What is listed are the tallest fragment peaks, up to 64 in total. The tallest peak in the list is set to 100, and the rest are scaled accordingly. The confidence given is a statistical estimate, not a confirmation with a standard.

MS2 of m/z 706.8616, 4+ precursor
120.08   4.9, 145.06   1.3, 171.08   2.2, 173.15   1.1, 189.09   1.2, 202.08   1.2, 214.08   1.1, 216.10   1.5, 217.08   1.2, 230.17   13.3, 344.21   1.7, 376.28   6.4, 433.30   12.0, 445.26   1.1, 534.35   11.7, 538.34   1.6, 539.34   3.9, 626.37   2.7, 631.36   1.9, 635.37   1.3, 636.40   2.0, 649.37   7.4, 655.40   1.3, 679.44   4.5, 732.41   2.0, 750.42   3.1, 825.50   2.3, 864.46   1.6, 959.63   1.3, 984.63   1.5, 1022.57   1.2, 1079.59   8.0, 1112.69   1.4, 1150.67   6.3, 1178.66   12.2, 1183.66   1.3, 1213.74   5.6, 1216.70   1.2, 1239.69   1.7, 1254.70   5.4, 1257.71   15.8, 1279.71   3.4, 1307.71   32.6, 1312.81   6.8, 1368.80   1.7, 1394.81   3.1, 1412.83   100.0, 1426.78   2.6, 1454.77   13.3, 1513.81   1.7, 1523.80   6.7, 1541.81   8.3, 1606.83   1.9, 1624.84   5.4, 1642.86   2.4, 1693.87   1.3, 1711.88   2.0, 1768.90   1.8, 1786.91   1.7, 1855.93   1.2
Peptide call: [TMT6plex]-TK[TMT6plex]SC[Carbamidomethyl]SGVEFSTSGSSNTDTGK[TMT6plex]
Assignment confidence: 99%
Calculated mass: 2823.4165 Da; Precursor mass error: +0.3 ppm; Share of listed intensity explained: 51%; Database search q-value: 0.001; Protein: Non-selective voltage-gated ion channel VDAC2 (VDAC2, P45880); Protein's organism: Homo sapiens; Measured neutral mass: 2823.417 Da; Order taken from the database: T1-S5, S12-G13
Fragment assignments: 1307.71 = b8, 1454.77 = b9, 230.17 = intact tag, 1178.66 = b7, 433.30 = y2, 534.35 = y3, 1541.81 = b10, 1079.59 = b6, 649.37 = y4, 1523.80 = b10-H2O, 376.28 = y1, 1150.67 = a7, 1624.84 = b11-H2O, 120.08 = imm(F), 1279.71 = a8, 750.42 = y5, 1426.78 = a9, 1642.86 = b11, 171.08 = ST-H2O internal, 732.41 = y5-H2O, 1711.88 = b12-H2O, 631.36 = y4-H2O, 1768.90 = b13-H2O, 1786.91 = b13, 1513.81 = a10, 864.46 = y6, 216.10 = NT internal, 145.06 = SG internal, 217.08 = TD internal, 1855.93 = b14-H2O, 189.09 = ST internal, 202.08 = SN internal, 1022.57 = b5

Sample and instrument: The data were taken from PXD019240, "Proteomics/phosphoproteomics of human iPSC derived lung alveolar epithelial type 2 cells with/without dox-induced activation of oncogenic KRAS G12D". This one is from Homo sapiens. Experimental condition: strain: iPSC line with NKX2-1 GFP and SFTPC tdTomato reporters; material: iPSC-derived alveolar epithelial type 2 cells; genotype: doxycycline-inducible KRAS G12D in AAVS1; extract: whole proteome; tmt mix: doxycycline vs vehicle. Digestion: trypsin. Spectrometer: Q Exactive HF-X. Processing: isotope clusters collapsed and converted to charge 1; other peaks left as measured.